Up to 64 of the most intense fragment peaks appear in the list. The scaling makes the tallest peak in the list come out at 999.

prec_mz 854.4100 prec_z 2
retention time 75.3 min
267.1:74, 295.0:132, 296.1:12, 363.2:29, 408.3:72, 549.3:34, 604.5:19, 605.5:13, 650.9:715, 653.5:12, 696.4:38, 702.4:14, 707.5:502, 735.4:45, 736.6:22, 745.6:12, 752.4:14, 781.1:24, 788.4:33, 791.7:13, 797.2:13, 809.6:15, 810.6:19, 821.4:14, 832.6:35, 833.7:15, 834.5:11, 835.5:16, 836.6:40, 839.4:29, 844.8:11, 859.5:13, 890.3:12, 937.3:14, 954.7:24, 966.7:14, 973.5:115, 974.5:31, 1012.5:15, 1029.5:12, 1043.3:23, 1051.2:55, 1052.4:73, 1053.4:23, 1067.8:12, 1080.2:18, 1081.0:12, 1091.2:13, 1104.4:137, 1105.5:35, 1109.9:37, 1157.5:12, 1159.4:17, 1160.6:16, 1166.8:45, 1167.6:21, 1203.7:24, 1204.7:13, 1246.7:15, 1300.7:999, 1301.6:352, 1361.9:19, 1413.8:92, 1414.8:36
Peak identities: 267.1 -> a2 | 295.0 -> b2 | 408.3 -> b3 | 549.3 -> y5 | 650.9 -> y11++ | 696.4 -> y6 | 707.5 -> y12++ | 735.4 -> b6 | 736.6 -> b6 iso1 | 781.1 -> y13++ | 832.6 -> b7-NH3 | 833.7 -> b7-NH3 iso1 | 973.5 -> y8 | 974.5 -> y8 iso1 | 1012.5 -> b8 | 1104.4 -> y9 | 1105.5 -> y9 iso1 | 1203.7 -> y10 | 1204.7 -> y10 iso1 | 1300.7 -> y11 | 1301.6 -> y11 iso1 | 1413.8 -> y12
Suggested sequence: FFLPVMNYFSDAEK
Confidence: almost certain, 99%
Competing matches: none found
Mods: none | Molecular formula: C82H114N16O22S | Mass error: +2.4 ppm | Cleavages seen: 8 of 13 | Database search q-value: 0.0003

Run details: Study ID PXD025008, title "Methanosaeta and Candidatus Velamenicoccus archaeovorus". The sample: run type: fraction series; organism: Methanosaeta and Candidatus Velamenicoccus archaeovorus (enrichment culture); material: cells; medium: methanogenic medium with limonene as carbon source; fraction: gel slice 10. Digested with trypsin. Which instrument and fragmentation? LTQ Orbitrap Velos and CID. Expect fragment mass errors of up to 0.5 m/z.